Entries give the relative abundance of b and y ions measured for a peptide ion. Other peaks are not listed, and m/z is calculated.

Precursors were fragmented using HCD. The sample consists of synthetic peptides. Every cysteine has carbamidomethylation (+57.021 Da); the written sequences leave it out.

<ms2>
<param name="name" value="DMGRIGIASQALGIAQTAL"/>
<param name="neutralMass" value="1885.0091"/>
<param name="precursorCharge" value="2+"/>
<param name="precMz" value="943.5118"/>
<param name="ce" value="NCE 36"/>
<mz_array>132.102 203.139 247.075 304.187 432.245 451.232 460.197 503.282 515.261 550.779 573.281 607.322 616.366 630.303 635.832 692.374 727.893 743.387 814.424 842.446 901.456 1029.515 1100.552 1213.636 1270.657 1383.741 1454.778</mz_array>
<intensity_array>38 41 13 59 21 10 55 15 41 99 32 25 7 22 82 23 11 71 61 11 21 48 77 83 100 50 22</intensity_array>
<assignment>"y1" "y2" "b2" "y3" "y4" "b9^2" "b4" "y5" "b10^2" "b11^2" "b5" "b12^2" "y6" "b6" "b13^2" "b14^2" "b15^2" "b7" "b8" "b17^2" "b9" "b10" "b11" "b12" "b13" "b14" "b15"</assignment>
</ms2>

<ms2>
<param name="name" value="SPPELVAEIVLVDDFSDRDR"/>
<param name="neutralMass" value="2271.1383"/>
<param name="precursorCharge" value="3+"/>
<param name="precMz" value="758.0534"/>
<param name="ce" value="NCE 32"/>
<mz_array>175.119 185.092 223.627 282.145 290.146 398.191 411.187 446.247 455.704 513.218 524.271 619.294 623.340 668.828 694.377 725.370 789.892 795.374 823.420 825.410 874.944 910.401 931.486 936.504 996.008 1025.428 1044.534 1237.581 1336.649</mz_array>
<intensity_array>10 27 4 3 1 4 5 4 5 1 5 2 3 3 1 6 7 7 1 25 20 5 18 1 12 1 100 1 1</intensity_array>
<assignment>"y1" "b2" "y3^2" "b3" "y2" "y6^2" "b4" "y3" "y7^2" "y8^2" "b5" "y10^2" "b6" "y11^2" "b7" "y12^2" "y13^2" "y6" "b8" "y14^2" "y15^2" "y7" "y16^2" "b9" "y17^2" "y8" "y18^2" "y10" "y11"</assignment>
</ms2>

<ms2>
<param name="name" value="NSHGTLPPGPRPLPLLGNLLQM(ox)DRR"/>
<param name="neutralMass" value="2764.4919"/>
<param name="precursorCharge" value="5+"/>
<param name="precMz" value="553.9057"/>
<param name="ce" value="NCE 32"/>
<mz_array>166.114 175.119 297.145 331.220 354.177 361.174 411.224 417.716 442.242 474.258 474.593 481.270 531.280 559.790 610.294 616.332 635.700 654.707 662.860 672.874 682.393 687.058 707.347 711.386 721.401 725.080 767.928</mz_array>
<intensity_array>19 6 1 10 11 3 2 6 9 5 2 5 10 42 3 26 9 11 42 8 4 100 10 2 3 6 27</intensity_array>
<assignment>"y2^2" "y1" "y4^2" "y2" "b7^2" "y5^2" "y10^3" "y6^2" "b13^3" "y7^2" "b14^3" "y12^3" "y8^2" "y9^2" "b6" "y10^2" "y16^3" "y17^3" "b13^2" "y11^2" "b20^3" "y18^3" "b7" "b14^2" "y12^2" "b21^3" "b15^2"</assignment>
</ms2>